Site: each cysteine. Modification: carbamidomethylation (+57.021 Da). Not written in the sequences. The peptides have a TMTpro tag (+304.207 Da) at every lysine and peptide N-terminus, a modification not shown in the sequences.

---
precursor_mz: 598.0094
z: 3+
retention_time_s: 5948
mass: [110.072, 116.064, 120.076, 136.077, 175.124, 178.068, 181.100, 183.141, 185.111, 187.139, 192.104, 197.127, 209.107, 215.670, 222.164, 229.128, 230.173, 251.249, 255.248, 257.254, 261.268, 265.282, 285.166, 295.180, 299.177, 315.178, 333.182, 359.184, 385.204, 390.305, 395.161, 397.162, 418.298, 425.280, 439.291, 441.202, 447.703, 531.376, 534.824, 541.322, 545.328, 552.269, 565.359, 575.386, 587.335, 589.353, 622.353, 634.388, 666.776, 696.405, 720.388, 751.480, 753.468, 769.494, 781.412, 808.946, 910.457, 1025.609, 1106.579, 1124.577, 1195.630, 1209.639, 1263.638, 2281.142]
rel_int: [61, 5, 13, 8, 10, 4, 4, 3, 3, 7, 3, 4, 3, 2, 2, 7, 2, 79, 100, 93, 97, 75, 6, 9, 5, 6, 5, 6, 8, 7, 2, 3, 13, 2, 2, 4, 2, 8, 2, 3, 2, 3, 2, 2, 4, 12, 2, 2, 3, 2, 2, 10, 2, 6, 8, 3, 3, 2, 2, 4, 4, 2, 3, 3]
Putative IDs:
* LLHTLEGHAMPIR (prob. 0.99)
Modified residues: only the fixed ones; Elemental formula: C74[13C]7H135N21[15N]2O20S; Cleavages seen: 8 of 12; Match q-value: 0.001
Peak annotations: imm(H) = 110.072, a_1 = 390.305, b_1 = 418.298, b_2 = 531.376, b_7²⁺ = 534.824, y_5 = 587.335, b_4-H2O = 751.480, b_4 = 769.494, y_7 = 781.412, y_8 = 910.457, y_10-H2O = 1106.579, y_10 = 1124.577

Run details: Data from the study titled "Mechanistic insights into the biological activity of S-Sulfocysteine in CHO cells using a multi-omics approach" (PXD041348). Derived from Cricetulus griseus. Experimental condition: run type: fraction series; strain: CHO-K1 GS; material: cells; extract: tryptic peptides, high pH reversed-phase fraction; fraction: fraction 4. Proteins were digested with trypsin. Acquisition was done on timsTOF Pro.